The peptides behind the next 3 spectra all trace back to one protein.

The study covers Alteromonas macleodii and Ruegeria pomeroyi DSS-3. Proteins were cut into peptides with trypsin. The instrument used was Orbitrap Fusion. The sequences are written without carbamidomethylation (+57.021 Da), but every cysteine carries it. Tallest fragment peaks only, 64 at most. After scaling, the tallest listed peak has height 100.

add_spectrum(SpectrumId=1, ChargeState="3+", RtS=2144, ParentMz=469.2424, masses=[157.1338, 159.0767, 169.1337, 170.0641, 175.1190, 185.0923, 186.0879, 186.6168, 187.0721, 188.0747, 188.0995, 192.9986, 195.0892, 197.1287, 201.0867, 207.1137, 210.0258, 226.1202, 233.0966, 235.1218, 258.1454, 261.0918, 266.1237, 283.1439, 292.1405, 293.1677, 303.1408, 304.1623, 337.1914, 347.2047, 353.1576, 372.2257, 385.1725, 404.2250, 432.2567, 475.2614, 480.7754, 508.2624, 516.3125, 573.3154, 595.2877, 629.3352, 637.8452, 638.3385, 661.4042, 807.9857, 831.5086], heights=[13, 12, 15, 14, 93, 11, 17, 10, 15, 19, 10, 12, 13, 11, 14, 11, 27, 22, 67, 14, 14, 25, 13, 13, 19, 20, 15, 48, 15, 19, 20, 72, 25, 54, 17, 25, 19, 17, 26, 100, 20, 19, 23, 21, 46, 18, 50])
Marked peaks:
y1+: 175.12
y2+: 304.16
y3+: 432.26
y5+: 661.40
y7+: 831.51
y8++: 480.78
y11++: 573.32
y12++: 637.85
b2+: 261.09
y12-NH3++: 629.34
a2+: 233.10
int EG-CO: 159.08
int GGA: 186.09
int EG: 187.07
int AE: 201.09
int KE: 258.15
Leading candidate: MEGGAEGLTKKER
Estimated probability: 0.99

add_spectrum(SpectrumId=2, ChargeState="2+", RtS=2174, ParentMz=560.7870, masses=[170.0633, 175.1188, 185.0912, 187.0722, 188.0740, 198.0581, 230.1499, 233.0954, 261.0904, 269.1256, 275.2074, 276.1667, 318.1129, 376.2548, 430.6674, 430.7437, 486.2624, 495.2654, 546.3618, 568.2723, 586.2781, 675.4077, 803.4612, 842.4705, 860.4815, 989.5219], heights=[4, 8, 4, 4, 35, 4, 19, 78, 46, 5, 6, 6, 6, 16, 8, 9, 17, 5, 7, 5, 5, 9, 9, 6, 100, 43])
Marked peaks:
y2+: 275.21
y3+: 376.25
y5+: 546.36
y6+: 675.41
y8+: 803.46
y9+: 860.48
y9++: 430.74
y10+: 989.52
y10++: 495.27
b2+: 261.09
b3+: 318.11
y9-H2O+: 842.47
y10-H2O++: 486.26
a2+: 233.10
int EG: 187.07
int TK: 230.15
Leading candidate: MEGGAEGLTKK
Estimated probability: 0.99

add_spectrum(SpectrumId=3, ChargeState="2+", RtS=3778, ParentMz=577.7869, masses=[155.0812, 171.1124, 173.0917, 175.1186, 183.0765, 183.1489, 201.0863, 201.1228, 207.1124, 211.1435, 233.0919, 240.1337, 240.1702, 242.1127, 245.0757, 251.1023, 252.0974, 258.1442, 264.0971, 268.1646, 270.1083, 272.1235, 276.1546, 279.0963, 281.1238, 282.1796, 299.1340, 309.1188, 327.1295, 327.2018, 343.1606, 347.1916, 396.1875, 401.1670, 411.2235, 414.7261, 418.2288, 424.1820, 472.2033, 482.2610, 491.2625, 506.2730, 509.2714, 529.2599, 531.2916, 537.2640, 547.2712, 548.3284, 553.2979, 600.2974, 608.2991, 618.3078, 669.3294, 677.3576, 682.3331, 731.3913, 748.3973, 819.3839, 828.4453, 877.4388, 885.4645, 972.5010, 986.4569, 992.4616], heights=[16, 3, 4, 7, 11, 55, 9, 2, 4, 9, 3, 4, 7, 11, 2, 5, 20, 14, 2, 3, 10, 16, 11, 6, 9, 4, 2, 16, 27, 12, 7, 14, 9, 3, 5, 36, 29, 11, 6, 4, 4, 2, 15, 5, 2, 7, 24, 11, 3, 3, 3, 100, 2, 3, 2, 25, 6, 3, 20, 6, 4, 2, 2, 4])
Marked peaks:
y2+: 276.15
y3+: 347.19
y4+: 418.23
y5+: 547.27
y6+: 618.31
y7+: 731.39
y8+: 828.45
y8++: 414.73
y9+: 885.46
y10+: 972.50
b2+: 183.08
b3+: 270.11
b4+: 327.13
b5+: 424.18
b6+: 537.26
b7+: 608.30
y2-H2O+: 258.14
y5-H2O+: 529.26
y6-H2O+: 600.30
b3-H2O+: 252.10
b4-H2O+: 309.12
a2+: 155.08
a3+: 242.11
a4+: 299.13
a5+: 396.19
a6+: 509.27
int AE-CO: 173.09
int PI-CO: 183.15
int AE: 201.09
int PI: 211.14
int GPI: 268.16
int AEA: 272.12
int PIA: 282.18
int AEAA: 343.16
int EAAE: 401.17
int PIAE: 411.22
int PIAEA: 482.26
int PIAEAA: 553.30
Leading candidate: [Gln->pyro-Glu]-QASGPIAEAAEK
Estimated probability: 0.99

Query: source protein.
Small ribosomal subunit protein uS2 (rpsB, Q5LRZ4, Ruegeria pomeroyi).

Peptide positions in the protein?
QASGPIAEAAEK (77-88), MEGGAEGLTKK (123-133), MEGGAEGLTKKER (123-135).

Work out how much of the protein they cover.
10% (25 of 257 residues).